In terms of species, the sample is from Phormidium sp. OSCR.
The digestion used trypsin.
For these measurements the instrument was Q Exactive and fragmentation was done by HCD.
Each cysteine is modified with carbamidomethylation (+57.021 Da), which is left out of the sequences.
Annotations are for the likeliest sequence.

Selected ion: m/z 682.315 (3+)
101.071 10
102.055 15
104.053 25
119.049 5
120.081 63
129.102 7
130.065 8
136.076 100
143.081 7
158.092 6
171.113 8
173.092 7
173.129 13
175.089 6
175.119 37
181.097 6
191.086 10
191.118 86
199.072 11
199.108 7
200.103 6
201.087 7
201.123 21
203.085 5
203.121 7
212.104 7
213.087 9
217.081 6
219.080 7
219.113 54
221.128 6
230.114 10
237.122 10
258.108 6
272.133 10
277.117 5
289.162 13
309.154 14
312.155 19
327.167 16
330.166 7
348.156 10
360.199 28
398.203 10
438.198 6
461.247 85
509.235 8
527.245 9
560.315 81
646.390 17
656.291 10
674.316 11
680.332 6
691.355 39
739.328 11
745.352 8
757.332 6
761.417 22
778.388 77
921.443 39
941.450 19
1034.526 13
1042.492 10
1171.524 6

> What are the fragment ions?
{"y1 +R": 175.119, "y2 +N": 289.162, "y3 +A": 360.199, "y4 +T": 461.247, "y5 +V": 560.315, "y6 +M": 691.355, "y7 +S": 778.388, "y8 +Y": 941.450, "y9 +T": 1042.492, "b2 +AF": 219.113, "b3 +E": 348.156, "b6 +PTQ": 674.316, "b7 +A": 745.352, "y1-NH3": 158.092, "y2-NH3": 272.133, "a2": 191.118, "int(PT-CO)": 171.113, "int(TA)": 173.092, "int(VT-CO)": 173.129, "int(PT-H2O)": 181.097, "int(SM-CO)": 191.086, "int(PT)": 199.108, "int(QA)": 200.103, "int(AE)": 201.087, "int(VT)": 201.123, "int(TQ-H2O)": 212.104, "int(SM)": 219.080, "int(TQ)": 230.114, "int(FE)": 277.117, "int(PTQ-H2O)": 309.154, "int(PTQ)": 327.167, "int(PTQA)": 398.203, "int(PTQAE)": 527.245, "int(PTQAEE)": 656.291, "imm. Q": 101.071, "imm. E": 102.055, "imm. M": 104.053, "imm. F": 120.081, "imm. Y": 136.076}

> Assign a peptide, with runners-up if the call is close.
AFEPTQAEETYSMVTANR
Chance of being right: 99%
Other contenders: none found

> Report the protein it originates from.
Photosystem II D2 protein (psbD, A0A1U7J1L0, Phormidium tenue), residues 234 to 251.

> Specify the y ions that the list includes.
y1, y2, y3, y4, y5, y6, y7, y8 and y9.

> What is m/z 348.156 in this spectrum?
The signal at m/z 348.156 is annotated b3: the first 3 residues (AFE), charge 1+.

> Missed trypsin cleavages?
None.